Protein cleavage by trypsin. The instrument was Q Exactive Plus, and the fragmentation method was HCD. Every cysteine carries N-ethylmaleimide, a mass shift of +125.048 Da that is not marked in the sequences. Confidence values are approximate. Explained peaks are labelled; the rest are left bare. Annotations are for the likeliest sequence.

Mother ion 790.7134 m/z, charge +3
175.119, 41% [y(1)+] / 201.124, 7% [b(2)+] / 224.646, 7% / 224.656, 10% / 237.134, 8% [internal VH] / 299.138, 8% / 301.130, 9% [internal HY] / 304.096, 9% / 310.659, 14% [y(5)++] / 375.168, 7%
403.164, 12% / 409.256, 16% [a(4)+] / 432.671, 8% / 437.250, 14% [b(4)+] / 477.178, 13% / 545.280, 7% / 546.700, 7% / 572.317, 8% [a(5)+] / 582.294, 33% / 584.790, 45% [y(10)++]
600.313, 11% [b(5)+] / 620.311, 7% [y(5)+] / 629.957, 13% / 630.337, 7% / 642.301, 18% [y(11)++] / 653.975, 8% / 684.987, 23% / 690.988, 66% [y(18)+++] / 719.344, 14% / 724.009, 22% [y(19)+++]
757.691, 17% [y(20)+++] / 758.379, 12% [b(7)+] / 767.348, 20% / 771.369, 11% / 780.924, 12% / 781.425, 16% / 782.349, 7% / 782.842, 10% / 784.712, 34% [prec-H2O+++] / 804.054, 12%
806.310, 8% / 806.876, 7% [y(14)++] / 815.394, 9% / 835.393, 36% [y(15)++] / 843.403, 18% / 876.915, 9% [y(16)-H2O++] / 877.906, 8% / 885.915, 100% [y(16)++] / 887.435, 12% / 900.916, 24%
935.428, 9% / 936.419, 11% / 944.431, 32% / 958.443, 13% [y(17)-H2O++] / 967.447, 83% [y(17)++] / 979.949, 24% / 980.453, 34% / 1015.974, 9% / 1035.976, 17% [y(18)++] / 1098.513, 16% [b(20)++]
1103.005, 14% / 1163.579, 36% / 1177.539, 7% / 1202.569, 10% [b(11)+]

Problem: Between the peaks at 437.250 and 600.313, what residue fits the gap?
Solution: The gap is 163.063, which matches tyrosine (Y), residue mass 163.063.

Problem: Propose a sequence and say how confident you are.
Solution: VTVHYTGTLDDGTKFDSSRDR
Conf.: 99%